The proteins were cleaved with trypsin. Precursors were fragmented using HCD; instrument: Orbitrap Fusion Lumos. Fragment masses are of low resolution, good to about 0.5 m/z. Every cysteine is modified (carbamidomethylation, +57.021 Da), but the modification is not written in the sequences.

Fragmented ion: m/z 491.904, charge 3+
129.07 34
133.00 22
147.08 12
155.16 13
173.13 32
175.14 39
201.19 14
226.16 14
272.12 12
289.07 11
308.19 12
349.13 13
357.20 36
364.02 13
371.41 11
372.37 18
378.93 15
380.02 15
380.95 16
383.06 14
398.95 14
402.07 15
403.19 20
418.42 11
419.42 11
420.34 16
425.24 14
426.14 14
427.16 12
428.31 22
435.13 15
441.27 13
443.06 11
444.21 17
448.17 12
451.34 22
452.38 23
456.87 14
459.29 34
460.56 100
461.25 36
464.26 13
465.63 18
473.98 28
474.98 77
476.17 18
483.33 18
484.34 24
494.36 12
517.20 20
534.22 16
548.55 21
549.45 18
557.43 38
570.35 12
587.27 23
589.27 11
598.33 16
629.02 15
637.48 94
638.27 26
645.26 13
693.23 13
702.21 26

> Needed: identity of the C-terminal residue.
The residue is arginine (R).

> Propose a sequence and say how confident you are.
RAECQNQQGNLR
Assignment confidence: 98%

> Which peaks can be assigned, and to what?
a1: 129.07
y1: 175.14
b3: 357.20
y4-H2O: 441.27
b7²⁺: 444.21
y4: 459.29
b4: 517.20
y5-NH3: 570.35
y5: 587.27
b5: 645.26

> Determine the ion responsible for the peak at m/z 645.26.
m/z 645.26 corresponds to b5, i.e. the first 5 residues (RAECQ), charge 1+.